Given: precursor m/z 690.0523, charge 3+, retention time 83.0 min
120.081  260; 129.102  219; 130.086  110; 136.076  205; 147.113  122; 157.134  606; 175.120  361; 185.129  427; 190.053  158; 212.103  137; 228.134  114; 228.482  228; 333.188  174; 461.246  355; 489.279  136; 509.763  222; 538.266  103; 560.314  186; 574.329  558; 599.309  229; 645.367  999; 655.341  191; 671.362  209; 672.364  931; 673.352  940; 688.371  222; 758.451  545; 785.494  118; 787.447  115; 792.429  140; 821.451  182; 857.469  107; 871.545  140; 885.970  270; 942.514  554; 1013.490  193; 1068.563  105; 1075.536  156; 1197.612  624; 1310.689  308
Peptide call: ALLEQRVEEELLALQTGR
Est. probability: 99%
Competing matches: -
Modifications: none
Elemental formula: C89H154N26O30
Monoisotopic mass: 2067.1324 Da
Explained intensity: 53%
Bond coverage: 11 of 17
From protein: Isoform 2 of Serine/threonine-protein kinase TAO2 (TAOK2, Q9UL54-2)
Location: 871-888
Taxon: Homo sapiens
Observed mass: 2067.135 Da
Peak annotations: 645.367 [y_6], 1197.612 [b_10], 157.134 [a_2], 574.329 [y_5], 942.514 [y_16(2+)], 758.451 [y_7], 185.129 [b_2], 175.120 [y_1], 461.246 [y_4], 1310.689 [b_11], 885.970 [y_15(2+)], 599.309 [b_10(2+)], 821.451 [y_14(2+)], 333.188 [y_3], 1068.563 [b_9]

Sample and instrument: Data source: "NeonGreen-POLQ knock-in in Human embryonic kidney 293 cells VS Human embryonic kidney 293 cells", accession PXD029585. In terms of species, the sample is from Homo sapiens. Recorded for this sample: strain: HEK-293T; material: nuclear extract; extract: mNeonGreen-Trap immunoprecipitation. Proteolysis: trypsin. For these measurements the instrument was Orbitrap Exploris 480 and fragmentation was done by HCD.